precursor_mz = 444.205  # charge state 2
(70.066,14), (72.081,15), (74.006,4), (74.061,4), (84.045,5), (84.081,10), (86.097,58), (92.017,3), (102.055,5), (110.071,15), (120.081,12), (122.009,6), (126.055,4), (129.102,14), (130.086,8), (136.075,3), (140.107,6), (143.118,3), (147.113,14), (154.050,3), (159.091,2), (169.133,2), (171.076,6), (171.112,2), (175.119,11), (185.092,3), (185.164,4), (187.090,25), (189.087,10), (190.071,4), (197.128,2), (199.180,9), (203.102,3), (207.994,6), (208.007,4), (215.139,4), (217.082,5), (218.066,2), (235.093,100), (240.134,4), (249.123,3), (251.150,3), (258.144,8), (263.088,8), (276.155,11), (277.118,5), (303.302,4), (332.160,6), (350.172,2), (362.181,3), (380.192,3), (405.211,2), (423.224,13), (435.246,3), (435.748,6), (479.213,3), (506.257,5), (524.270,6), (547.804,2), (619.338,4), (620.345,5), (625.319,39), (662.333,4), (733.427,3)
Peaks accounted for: y(1) +K (147.113), y(2) +E (276.155), y(3) +F (423.224), y(4) +T (524.270), y(5) +T (625.319), b(2) +C[+45.9877]I (263.088), y(1)-H2O (129.102), y(1)-NH3 (130.086), y(2)-H2O (258.144), y(3)-H2O (405.211), y(4)-H2O (506.257), a(1) (122.009), a(2) (235.093), internal TT-H2O (185.092), internal IT-H2O (197.128), internal TT (203.102), internal IT (215.139), internal TF (249.123), internal FE (277.118), internal TTF-H2O (332.160), internal TTF (350.172), internal TTFE (479.213), Imm-T (74.061), Imm-E-H2O (84.045), Imm-K-NH3 (84.081), Imm-L/I (86.097), Imm-E (102.055), Imm-F (120.081)
Possible identities:
  C[+45.9877]ITTFEK 0.99
Molecular formula: C38H62N8O12S2
Calculated mass: 886.3929 Da
Backbone bonds with an ion: 5 of 6
Observed mass: 886.395 Da

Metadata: In terms of species, the sample is from Mus musculus. Experimental condition: strain: TSGFP trophoblast stem cell line; material: trophoblast stem cells; genotype: Tbl1x-3xFlag overexpression; treatment: PD0325901; dose: 3 µM; extract: anti-FLAG co-immunoprecipitation of nuclear extract, on-bead digest; method: Q Exactive HF. The protease used was trypsin. Tandem mass spectra were obtained by HCD.